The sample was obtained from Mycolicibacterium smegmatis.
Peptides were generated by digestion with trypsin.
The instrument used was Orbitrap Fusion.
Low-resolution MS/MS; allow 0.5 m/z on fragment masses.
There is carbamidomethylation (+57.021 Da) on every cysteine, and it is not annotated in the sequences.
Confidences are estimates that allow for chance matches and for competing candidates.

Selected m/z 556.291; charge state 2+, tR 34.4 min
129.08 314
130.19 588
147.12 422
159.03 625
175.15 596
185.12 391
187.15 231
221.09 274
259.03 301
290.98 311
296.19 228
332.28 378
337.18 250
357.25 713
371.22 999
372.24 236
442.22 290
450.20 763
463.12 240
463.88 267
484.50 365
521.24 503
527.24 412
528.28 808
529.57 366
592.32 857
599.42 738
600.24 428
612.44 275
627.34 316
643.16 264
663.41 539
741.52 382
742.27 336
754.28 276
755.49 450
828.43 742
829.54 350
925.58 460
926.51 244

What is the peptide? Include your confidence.
1. DAPSEQIPVR (almost certain, 99%)

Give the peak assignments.
371.22 is b4 or y3, 828.43 is y7, 159.03 is a2, 175.15 is y1, 925.58 is y8, 741.52 is y6, 484.50 is y4, 829.54 is y7 isotope, 612.44 is y5, 926.51 is y8 isotope, 187.15 is b2

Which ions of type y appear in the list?
y1, y4, y5, y6, y7 and y8.

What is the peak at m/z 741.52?
The ion at m/z 741.52 is y6, corresponding to the last 6 residues (EQIPVR), charge 1+.

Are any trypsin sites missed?
No.